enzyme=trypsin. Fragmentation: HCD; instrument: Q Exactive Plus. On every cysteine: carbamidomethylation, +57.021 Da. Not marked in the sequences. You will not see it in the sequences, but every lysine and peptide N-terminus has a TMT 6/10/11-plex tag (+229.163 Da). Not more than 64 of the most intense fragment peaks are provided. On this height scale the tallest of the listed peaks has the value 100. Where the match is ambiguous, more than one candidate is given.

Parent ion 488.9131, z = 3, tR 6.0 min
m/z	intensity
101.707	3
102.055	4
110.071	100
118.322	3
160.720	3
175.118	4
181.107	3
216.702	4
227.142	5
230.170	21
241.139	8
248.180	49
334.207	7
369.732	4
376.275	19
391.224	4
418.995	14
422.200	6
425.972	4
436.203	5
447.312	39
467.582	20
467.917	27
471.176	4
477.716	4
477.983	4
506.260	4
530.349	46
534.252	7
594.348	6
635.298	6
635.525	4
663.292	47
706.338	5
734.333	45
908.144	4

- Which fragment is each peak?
  y1 at 376.275, y2 at 447.312, y3 at 594.348, b3 at 534.252, b4 at 663.292, b5 at 734.333, b6²⁺ at 436.203, y3-CH4SO at 530.349, a3 at 506.260, a4 at 635.298, a5 at 706.338, p-CH4SO³⁺ at 467.582, imm E at 102.055, imm H at 110.071, tag ion at 230.170, p-CH4SO³⁺ 13C at 467.917

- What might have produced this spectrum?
  GSCEAHM[Oxidation]AK - secure, 98%

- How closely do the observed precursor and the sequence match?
  The mass error is -6.3 ppm, as the calculated m/z is 488.9162.